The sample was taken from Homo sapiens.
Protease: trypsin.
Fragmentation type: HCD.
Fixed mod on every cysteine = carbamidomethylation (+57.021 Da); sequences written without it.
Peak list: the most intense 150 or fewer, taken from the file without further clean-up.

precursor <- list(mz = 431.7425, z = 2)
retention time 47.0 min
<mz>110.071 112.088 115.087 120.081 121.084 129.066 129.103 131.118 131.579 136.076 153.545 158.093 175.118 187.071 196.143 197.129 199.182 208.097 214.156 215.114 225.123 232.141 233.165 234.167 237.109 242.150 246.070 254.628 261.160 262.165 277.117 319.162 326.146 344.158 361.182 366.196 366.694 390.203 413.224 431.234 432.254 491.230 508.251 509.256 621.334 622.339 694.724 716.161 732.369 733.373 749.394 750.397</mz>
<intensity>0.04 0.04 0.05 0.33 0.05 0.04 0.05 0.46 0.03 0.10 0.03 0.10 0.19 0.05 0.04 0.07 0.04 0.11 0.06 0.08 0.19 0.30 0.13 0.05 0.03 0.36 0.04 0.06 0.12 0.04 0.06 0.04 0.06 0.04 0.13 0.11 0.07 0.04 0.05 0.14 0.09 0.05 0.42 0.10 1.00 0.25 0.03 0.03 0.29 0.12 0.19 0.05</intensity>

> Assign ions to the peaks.
| m/z | ion |
|---|---|
| 175.118 | y1+ |
| 232.141 | y2+ |
| 361.182 | y3+ |
| 508.251 | y4+ |
| 254.628 | y4++ |
| 621.334 | y5+ |
| 749.394 | y6+ |
| 242.150 | b2+ |
| 158.093 | y1-NH3+ |
| 215.114 | y2-NH3+ |
| 344.158 | y3-NH3+ |
| 491.230 | y4-NH3+ |
| 732.369 | y6-NH3+ |
| 366.196 | y6-H2O++ |
| 225.123 | b2-NH3+ |
| 214.156 | a2+ |
| 187.071 | int. EG |
| 233.165 | int. LF-CO |
| 261.160 | int. LF |
| 277.117 | int. FE |
| 390.203 | int. LFE |
| 112.088 | imm. R-NH3 |
| 120.081 | imm. F |
| 121.084 | imm. F isotope |
| 234.167 | int. LF-CO isotope |
| 262.165 | int. LF isotope |
| 509.256 | y4+ isotope |
| 622.339 | y5+ isotope |
| 733.373 | y6-NH3+ isotope |
| 750.397 | y6+ isotope |

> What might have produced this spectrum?
1. LQLFEGR (secure, 99%)

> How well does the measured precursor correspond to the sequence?
Calculated m/z 431.7427 implies an error of -0.5 ppm.